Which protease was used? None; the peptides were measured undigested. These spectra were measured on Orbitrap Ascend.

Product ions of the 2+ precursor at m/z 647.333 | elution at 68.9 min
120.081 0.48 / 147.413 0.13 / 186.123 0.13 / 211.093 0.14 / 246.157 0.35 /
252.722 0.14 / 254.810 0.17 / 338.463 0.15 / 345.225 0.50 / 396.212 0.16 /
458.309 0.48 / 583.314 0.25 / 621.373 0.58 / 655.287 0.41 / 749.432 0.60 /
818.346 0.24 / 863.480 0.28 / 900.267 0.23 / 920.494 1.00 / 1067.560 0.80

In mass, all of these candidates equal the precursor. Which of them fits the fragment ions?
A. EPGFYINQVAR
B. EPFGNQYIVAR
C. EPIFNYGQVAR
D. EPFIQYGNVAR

Result: B, EPFGNQYIVAR. Series b and y, matched ions: 4 for A, 8 for B, 3 for C and 4 for D.

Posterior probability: 99%
Peak identities: F immonium = 120.081; y2 = 246.157; y3 = 345.225; y4 = 458.309; y5 = 621.373; b6-H2O = 655.287; y6 = 749.432; b7-H2O = 818.346; y7 = 863.480; y8 = 920.494; y9 = 1067.560